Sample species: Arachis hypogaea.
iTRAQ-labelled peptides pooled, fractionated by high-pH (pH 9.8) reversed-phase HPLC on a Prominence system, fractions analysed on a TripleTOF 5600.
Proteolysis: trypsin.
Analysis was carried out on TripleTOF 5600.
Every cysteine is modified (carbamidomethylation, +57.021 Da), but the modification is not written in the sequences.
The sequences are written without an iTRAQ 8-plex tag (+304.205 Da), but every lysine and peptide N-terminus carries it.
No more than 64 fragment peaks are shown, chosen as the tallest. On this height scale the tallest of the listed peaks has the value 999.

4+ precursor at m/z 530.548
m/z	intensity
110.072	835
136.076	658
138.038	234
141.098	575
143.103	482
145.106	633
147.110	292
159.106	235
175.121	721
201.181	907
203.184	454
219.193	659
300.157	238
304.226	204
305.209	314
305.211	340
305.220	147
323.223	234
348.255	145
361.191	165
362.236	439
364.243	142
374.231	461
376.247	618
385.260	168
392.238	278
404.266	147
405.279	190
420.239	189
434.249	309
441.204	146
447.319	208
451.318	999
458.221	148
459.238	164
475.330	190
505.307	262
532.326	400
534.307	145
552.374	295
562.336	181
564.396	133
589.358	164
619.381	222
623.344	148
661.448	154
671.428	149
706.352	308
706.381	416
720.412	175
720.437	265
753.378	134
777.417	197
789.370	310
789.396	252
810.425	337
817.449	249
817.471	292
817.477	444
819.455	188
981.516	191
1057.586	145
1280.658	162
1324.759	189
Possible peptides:
#1 SAQDIALADLPPTHPIR [90%]
Molecular formula: C87[13C]7H155N26[15N]O28
Monoisotopic mass: 2118.1740 Da
Matched intensity: 20%
Protein: 14-3-3 domain-containing protein (Ahy_A04g017085, A0A445D9X7)
Neutral mass: 2118.163 Da
Order taken from the database: A2-D4, A6-L10, P12-H14, P15-I16
Ions assigned: 110.072: Imm-H; 175.121: y1; 305.211: tag ion; 364.243: a1; 385.260: y3; 392.238: b1; 434.249: y12^3+; 706.381: b4; 720.412: y6; 817.471: y7; 819.455: b5; 1057.586: b8-NH3